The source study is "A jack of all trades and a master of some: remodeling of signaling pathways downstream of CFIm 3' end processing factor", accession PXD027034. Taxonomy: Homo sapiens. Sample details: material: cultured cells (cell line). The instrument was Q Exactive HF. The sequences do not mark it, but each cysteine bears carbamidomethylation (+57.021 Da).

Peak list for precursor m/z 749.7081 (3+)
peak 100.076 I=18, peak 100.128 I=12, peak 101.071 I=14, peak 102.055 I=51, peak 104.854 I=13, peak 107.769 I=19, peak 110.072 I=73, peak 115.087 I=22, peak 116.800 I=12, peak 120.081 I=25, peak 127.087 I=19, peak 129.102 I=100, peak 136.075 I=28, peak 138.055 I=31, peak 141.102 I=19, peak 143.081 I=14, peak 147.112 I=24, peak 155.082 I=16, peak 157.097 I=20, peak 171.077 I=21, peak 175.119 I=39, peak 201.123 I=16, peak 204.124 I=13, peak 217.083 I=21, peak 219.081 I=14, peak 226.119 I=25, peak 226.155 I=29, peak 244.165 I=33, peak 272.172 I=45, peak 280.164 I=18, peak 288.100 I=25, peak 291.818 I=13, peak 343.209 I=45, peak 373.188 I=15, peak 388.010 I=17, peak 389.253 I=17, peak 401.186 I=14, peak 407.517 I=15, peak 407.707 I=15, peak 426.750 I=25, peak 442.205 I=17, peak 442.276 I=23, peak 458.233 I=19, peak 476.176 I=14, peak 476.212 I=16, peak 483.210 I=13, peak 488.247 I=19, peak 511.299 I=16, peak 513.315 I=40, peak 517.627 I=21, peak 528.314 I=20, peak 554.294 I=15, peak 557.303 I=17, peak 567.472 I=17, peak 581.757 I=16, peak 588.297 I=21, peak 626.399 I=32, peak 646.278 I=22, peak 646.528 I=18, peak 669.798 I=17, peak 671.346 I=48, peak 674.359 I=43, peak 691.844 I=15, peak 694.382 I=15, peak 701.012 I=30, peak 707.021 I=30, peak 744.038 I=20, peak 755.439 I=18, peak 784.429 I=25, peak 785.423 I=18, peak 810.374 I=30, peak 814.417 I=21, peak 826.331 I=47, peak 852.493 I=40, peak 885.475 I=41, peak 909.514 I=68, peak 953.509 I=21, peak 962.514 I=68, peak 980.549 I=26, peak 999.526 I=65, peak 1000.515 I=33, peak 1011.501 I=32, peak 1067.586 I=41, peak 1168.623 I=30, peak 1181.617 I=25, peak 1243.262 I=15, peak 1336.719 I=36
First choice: AGPPGAHRS[+79.9663]PATSAGPELAGLPR
Estimated confidence: very likely, 95%
Modified residues: phosphorylation on S9; Chemical formula: C93H152N31O32P; Precursor error: +3.0 ppm; Intensity explained: 33%; Backbone bonds with an ion: 14 of 22; Taxon: Homo sapiens
Peak identities: a2 101.071 | E immonium 102.055 | H immonium 110.072 | y1 175.119 | b3 226.119 | y2 272.172 | y8²⁺ 426.750 | y4 442.276 | y5 513.315 | b12-H2O²⁺ 581.757 | y6 626.399 | b14²⁺ 669.798 | y21³⁺ 707.021 | y7 755.439 | y8 852.493 | y18-H3PO4²⁺ 885.475 | y9 909.514 | y10 980.549 | y20²⁺ 1011.501 | y11 1067.586 | y12 1168.623 | y14 1336.719